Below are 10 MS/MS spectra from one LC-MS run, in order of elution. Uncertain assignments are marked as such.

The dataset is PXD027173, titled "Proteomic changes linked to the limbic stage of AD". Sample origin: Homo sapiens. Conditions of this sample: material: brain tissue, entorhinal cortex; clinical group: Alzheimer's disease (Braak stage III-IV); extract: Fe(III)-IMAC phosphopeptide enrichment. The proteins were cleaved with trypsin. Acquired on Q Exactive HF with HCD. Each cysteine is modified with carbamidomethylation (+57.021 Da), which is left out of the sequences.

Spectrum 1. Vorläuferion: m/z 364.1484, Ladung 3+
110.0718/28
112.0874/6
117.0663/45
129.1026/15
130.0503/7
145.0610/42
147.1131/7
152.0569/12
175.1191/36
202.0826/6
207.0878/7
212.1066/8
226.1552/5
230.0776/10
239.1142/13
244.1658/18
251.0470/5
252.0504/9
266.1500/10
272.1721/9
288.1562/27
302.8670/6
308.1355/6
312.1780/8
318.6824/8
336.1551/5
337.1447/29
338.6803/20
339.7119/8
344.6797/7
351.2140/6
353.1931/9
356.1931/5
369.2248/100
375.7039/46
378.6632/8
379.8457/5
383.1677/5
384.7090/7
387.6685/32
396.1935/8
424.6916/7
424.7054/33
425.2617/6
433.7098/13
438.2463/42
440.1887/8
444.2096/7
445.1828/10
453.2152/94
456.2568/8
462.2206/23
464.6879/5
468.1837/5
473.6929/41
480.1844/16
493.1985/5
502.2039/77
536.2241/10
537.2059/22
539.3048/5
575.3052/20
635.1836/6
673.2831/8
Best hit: SGGDTHS(ph)PPR
Posterior probability: 0.99
Modified residues: phosphorylation on S7
Explained intensity: 70%
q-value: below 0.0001
Protein's organism: Homo sapiens
Stretches of unproven order: none
Fragment ions: 110.0718: Imm-H; 112.0874: Imm-R-NH3; 117.0663: a2; 145.0610: b2; 175.1191: y1; 202.0826: b3; 230.0776: internal GGD; 239.1142: internal TH; 272.1721: y2; 288.1562: y5-H3PO4++; 337.1447: y5++; 338.6803: y6-H3PO4++; 351.2140: y3-H2O; 369.2248: y3; 378.6632: y6-H2O++; 387.6685: y6++; 396.1935: y7-H3PO4++; 424.7054: y8-H3PO4++; 438.2463: y4-H3PO4; 445.1828: y7++; 453.2152: y9-H3PO4++; 464.6879: y8-H2O++; 473.6929: y8++; 493.1985: y9-H2O++; 502.2039: y9++; 536.2241: y4; 537.2059: b6-H2O; 575.3052: y5-H3PO4; 673.2831: y5

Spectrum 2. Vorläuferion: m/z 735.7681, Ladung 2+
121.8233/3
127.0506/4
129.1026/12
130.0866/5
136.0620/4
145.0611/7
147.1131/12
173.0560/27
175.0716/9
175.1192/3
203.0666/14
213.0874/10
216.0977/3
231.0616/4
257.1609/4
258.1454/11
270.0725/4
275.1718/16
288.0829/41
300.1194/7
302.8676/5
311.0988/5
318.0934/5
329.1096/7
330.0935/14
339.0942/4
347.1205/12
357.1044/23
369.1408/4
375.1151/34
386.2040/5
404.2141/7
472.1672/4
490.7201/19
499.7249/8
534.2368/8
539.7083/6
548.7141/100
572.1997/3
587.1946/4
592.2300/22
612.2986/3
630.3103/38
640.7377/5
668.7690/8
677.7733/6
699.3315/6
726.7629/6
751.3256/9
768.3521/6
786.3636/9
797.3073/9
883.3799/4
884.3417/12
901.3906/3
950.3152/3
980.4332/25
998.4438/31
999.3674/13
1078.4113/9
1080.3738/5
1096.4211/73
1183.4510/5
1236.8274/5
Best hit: GDDSPDSS(ph)PEEQK
Posterior probability: 0.99
Modified residues: phosphorylation on S8
Explained intensity: 80%
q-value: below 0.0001
Protein's organism: Homo sapiens
Stretches of unproven order: G1-D2, P9-E10
Fragment ions: 129.1026: y1-H2O; 130.0866: y1-NH3; 145.0611: a2; 147.1131: y1; 173.0560: b2; 175.0716: internal DS-CO; 203.0666: internal DS; 213.0874: internal PD; 231.0616: internal DD; 257.1609: y2-H2O; 258.1454: y2-NH3; 270.0725: b3-H2O; 275.1718: y2; 288.0829: b3; 300.1194: internal DSP; 318.0934: internal DDS; 347.1205: a4; 357.1044: b4-H2O; 375.1151: b4; 386.2040: y3-H2O; 404.2141: y3; 472.1672: b5; 499.7249: y9-H3PO4++; 539.7083: y9-H2O++; 548.7141: y9++; 587.1946: b6; 592.2300: y10++; 612.2986: y5-H2O; 630.3103: y5; 640.7377: y11-H2O++; 699.3315: y6-H3PO4; 726.7629: parent-H2O++; 786.3636: y7-H3PO4; 797.3073: y6; 884.3417: y7; 901.3906: y8-H3PO4; 998.4438: y9-H3PO4; 999.3674: y8; 1078.4113: y9-H2O; 1096.4211: y9; 1183.4510: y10

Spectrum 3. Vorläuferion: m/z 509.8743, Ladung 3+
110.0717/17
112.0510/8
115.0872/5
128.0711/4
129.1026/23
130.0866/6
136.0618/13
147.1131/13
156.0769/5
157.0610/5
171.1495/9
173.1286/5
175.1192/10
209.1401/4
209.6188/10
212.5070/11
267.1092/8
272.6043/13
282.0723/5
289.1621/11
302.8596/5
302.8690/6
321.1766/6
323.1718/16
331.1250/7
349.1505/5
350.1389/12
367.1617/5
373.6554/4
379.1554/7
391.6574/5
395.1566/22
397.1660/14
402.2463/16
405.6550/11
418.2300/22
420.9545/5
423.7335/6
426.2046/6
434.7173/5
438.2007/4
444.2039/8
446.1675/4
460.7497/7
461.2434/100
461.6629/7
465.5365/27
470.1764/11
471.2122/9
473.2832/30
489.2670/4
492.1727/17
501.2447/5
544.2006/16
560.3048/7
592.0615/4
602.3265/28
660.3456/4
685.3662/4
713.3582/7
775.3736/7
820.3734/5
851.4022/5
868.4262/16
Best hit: HMQM(ox)S(ph)SQEALNR
Posterior probability: 0.50
Alternatives: HMQM(ox)SS(ph)QEALNR - 0.45
The doubt is over which residue is modified.
Protein's organism: Homo sapiens
Fragment ions, taking the likeliest candidate: 110.0717: Imm-H; 175.1192: y1; 272.6043: b4++; 289.1621: y2; 379.1554: b3-H2O; 397.1660: b3; 402.2463: y3; 473.2832: y4; 544.2006: b4; 602.3265: y5; 713.3582: y6-NH3

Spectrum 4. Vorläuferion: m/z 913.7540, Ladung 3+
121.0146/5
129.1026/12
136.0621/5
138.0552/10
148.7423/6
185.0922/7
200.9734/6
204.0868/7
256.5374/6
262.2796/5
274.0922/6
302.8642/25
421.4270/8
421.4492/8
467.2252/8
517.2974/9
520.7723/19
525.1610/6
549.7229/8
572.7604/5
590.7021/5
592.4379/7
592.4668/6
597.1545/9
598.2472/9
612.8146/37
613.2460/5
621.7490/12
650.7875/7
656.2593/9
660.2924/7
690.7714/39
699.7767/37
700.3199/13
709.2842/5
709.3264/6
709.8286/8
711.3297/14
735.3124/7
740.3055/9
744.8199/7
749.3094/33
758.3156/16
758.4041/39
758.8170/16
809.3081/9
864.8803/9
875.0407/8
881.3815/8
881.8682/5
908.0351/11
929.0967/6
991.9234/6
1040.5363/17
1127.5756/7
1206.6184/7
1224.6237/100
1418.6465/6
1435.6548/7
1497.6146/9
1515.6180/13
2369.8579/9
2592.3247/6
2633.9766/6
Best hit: GS(ph)HVHSGPTSAGSSSVPSPGQPGSPSVSK
Posterior probability: 0.40
Alternatives: GSHVHS(ph)GPTSAGSSSVPSPGQPGSPSVSK - 0.30; GSHVHSGPTS(ph)AGSSSVPSPGQPGSPSVSK - 0.10; GSHVHSGPT(ph)SAGSSSVPSPGQPGSPSVSK - 0.05; something else - 0.15
The doubt is over which residue is modified.
Protein's organism: Homo sapiens
Fragment ions, taking the likeliest candidate: 129.1026: y1-H2O; 185.0922: internal PS; 467.2252: internal PSPGQ; 517.2974: y5; 520.7723: y11++; 549.7229: b11++; 572.7604: b13-H3PO4++; 612.8146: y13++; 621.7490: b13++; 656.2593: b14-H2O++; 699.7767: b15-H2O++; 709.3264: b16-H3PO4++; 709.8286: b16-H3PO4++ isotope; 749.3094: b16-H2O++; 758.3156: b16++; 758.4041: y8; 758.8170: b16++ isotope; 1040.5363: y11; 1127.5756: y12; 1206.6184: y13-H2O; 1224.6237: y13; 1497.6146: b16-H2O; 1515.6180: b16

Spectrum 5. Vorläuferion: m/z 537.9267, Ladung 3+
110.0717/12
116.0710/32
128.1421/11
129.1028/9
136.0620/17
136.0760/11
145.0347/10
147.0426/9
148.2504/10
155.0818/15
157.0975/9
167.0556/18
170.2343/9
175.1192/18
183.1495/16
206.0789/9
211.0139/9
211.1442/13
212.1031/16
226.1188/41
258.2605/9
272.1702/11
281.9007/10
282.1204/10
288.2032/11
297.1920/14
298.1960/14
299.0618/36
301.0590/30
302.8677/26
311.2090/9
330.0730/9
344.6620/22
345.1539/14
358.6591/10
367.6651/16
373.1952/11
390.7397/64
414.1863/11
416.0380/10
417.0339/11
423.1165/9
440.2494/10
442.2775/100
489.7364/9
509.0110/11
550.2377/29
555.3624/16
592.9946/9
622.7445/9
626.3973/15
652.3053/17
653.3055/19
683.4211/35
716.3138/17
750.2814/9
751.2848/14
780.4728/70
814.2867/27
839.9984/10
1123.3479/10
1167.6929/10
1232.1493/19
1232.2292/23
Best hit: GSHGQT(ph)PSPGALPLGR
Posterior probability: 0.90
Alternatives: GSHGQTPS(ph)PGALPLGR - 0.05
The doubt is over which residue is modified.
Modified residues: phosphorylation on T6
Explained intensity: 39%
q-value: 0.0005
Protein's organism: Homo sapiens
Stretches of unproven order: G1-H3, G4-S8, P13-G15
Fragment ions, taking the likeliest candidate: 110.0717: Imm-H; 175.1192: y1; 226.1188: internal PGA; 282.1204: b3; 367.6651: b8-H3PO4++; 390.7397: y8++; 442.2775: y4; 550.2377: b6-H3PO4; 555.3624: y5; 626.3973: y6; 683.4211: y7; 780.4728: y8; 814.2867: b8-H2O

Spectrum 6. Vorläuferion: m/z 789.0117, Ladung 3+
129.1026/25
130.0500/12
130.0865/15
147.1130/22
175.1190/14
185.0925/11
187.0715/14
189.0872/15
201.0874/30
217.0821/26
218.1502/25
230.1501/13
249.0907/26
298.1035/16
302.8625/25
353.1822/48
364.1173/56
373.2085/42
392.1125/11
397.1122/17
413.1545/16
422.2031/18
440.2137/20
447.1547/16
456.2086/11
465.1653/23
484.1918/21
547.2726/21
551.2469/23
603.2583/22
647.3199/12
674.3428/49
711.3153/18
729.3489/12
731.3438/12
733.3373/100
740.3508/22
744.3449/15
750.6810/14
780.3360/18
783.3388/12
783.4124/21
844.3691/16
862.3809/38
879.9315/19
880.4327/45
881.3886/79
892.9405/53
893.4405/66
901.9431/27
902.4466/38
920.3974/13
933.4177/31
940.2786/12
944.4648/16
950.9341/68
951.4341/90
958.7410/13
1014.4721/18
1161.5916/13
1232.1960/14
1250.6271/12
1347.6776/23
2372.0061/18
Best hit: TDM(ox)TPSTTS(ph)PPSYDSVTKPEK
Posterior probability: 0.60
Alternatives: TDM(ox)TPST(ph)TSPPSYDSVTKPEK - 0.10; TDM(ox)TPS(ph)TTSPPSYDSVTKPEK - 0.10; TDM(ox)TPSTT(ph)SPPSYDSVTKPEK - 0.05
The doubt is over which residue is modified.
Protein's organism: Homo sapiens
Fragment ions, taking the likeliest candidate: 129.1026: y1-H2O; 130.0865: y1-NH3; 147.1130: y1; 189.0872: a2; 217.0821: b2; 364.1173: b3; 373.2085: y3; 447.1547: b4-H2O; 465.1653: b4; 674.3428: y12++; 783.3388: parent-NH3+++; 901.9431: y17-H3PO4++; 902.4466: y17-H3PO4++ isotope; 950.9341: y17++; 951.4341: y17++ isotope; 1250.6271: y11; 1347.6776: y12

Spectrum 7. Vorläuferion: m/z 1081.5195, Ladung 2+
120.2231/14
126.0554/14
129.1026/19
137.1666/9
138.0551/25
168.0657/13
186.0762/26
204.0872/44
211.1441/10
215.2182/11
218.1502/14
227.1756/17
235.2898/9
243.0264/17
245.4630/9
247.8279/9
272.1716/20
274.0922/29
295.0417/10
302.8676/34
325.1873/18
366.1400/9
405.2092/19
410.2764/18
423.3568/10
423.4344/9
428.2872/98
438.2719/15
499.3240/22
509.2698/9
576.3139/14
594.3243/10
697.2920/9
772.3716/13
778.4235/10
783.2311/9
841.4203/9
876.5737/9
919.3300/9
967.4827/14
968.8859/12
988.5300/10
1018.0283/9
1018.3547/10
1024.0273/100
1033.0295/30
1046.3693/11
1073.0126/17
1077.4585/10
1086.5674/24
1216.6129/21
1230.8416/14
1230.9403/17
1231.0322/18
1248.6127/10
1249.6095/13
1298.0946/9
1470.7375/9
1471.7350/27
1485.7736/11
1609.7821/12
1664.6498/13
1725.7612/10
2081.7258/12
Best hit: LPNLSS(ph)PSAEGPPGPPSGPAPR
Posterior probability: 0.70
Alternatives: LPNLS(ph)SPSAEGPPGPPSGPAPR - 0.15
The doubt is over which residue is modified.
Protein's organism: Homo sapiens
Fragment ions, taking the likeliest candidate: 211.1441: b2; 272.1716: y2; 325.1873: b3; 410.2764: a4; 438.2719: b4; 594.3243: b6-H3PO4; 778.4235: y8; 1073.0126: parent-NH3++; 1086.5674: y12; 1470.7375: y16

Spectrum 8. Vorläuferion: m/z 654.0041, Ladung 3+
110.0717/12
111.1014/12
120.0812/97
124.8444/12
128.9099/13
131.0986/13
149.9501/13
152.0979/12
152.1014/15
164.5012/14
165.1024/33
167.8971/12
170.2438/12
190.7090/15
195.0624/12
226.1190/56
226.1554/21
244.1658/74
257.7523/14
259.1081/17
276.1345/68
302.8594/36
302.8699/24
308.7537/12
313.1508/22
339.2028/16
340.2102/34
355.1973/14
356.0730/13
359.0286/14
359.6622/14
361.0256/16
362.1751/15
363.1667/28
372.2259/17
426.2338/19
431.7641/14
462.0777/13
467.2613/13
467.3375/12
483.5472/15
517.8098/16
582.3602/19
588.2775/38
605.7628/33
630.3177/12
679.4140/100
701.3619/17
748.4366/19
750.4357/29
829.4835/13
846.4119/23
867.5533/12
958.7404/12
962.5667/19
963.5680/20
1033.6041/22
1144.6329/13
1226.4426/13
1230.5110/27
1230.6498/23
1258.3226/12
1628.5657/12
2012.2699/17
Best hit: FQSPQIQATIS(ph)PPLQPK
Posterior probability: 0.99
Modified residues: phosphorylation on S11
Explained intensity: 57%
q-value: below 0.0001
Protein's organism: Homo sapiens
Stretches of unproven order: F1-Q2, P4-Q5, Q7-I10, P13-L14, P16-K17
Fragment ions: 120.0812: Imm-F; 226.1190: internal PQ; 226.1554: y2-H2O; 244.1658: y2; 259.1081: b2-NH3; 276.1345: b2; 313.1508: internal QSP; 339.2028: internal PQI; 340.2102: y6++; 355.1973: y3-NH3; 363.1667: b3; 372.2259: y3; 426.2338: internal SPQI; 467.2613: internal PQIQ; 582.3602: y5; 588.2775: b5; 630.3177: y11++; 679.4140: y6; 701.3619: b6; 748.4366: y7-H3PO4; 750.4357: y14-H3PO4++; 846.4119: y7; 962.5667: y9-H3PO4; 963.5680: y9-H3PO4 isotope; 1033.6041: y10-H3PO4

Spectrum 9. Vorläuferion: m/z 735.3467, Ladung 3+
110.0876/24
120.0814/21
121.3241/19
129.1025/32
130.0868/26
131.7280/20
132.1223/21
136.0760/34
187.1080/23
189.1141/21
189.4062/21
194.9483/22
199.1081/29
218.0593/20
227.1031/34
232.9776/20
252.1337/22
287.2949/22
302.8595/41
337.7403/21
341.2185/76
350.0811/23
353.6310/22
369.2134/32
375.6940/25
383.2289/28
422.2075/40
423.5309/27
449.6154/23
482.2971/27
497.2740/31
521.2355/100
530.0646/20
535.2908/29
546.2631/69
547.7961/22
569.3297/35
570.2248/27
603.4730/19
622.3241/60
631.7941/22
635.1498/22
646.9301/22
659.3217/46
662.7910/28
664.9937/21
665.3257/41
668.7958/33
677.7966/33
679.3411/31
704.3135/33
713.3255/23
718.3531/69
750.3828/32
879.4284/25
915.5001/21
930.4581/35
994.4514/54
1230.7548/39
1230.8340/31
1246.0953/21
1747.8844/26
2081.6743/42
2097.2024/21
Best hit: LPTAVSLYS(ph)PTDEQSIM(ox)QK
Posterior probability: 0.80
Alternatives: LPTAVSLY(ph)SPTDEQSIM(ox)QK - 0.15
The doubt is over which residue is modified.
Protein's organism: Homo sapiens
Fragment ions, taking the likeliest candidate: 129.1025: y1-H2O; 130.0868: y1-NH3; 136.0760: Imm-Y; 369.2134: internal PTAV; 375.6940: y6++; 383.2289: b4; 422.2075: y3; 482.2971: b5; 535.2908: y4; 569.3297: b6; 622.3241: y5; 750.3828: y6; 879.4284: y7; 930.4581: y8-CH4SO; 994.4514: y8

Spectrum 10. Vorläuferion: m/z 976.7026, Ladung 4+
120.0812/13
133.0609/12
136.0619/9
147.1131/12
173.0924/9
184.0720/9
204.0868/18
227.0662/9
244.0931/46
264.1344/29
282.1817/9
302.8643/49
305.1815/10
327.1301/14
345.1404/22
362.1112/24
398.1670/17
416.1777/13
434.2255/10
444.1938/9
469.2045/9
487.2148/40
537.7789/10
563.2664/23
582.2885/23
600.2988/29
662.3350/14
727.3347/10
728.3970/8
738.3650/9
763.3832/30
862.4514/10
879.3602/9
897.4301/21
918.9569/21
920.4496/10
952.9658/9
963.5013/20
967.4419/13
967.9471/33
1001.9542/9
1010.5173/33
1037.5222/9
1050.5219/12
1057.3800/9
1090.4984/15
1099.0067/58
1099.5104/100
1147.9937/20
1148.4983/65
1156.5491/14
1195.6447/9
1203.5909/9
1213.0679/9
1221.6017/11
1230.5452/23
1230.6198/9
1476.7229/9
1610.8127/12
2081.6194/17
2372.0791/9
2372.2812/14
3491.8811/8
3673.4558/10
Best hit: DQTAALPLAAEETANLPPS(ph)PPPS(ph)PASEQTVTVEEASK
Posterior probability: 0.85
Alternatives: something else - 0.15
Modified residues: phosphorylation on S19 and phosphorylation on S23
Explained intensity: 51%
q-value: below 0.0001
Protein's organism: Homo sapiens
Stretches of unproven order: D1-Q2, P7-L16, P17-S19, P20-S23, P24-Q28, A35-S36
Fragment ions: 147.1131: y1; 173.0924: internal TA; 227.0662: b2-NH3; 244.0931: b2; 282.1817: internal ALP; 305.1815: y3; 327.1301: b3-H2O; 345.1404: b3; 362.1112: internal PPS(ph); 398.1670: b4-H2O; 416.1777: b4; 434.2255: y4; 469.2045: b5-H2O; 487.2148: b5; 563.2664: y5; 582.2885: b6-H2O; 600.2988: b6; 662.3350: y6; 738.3650: y14++; 763.3832: y7; 862.4514: y8; 963.5013: y9; 967.4419: y18++; 1001.9542: y19-H3PO4++; 1099.0067: y21-H3PO4++; 1099.5104: y21-H3PO4++ isotope; 1147.9937: y21++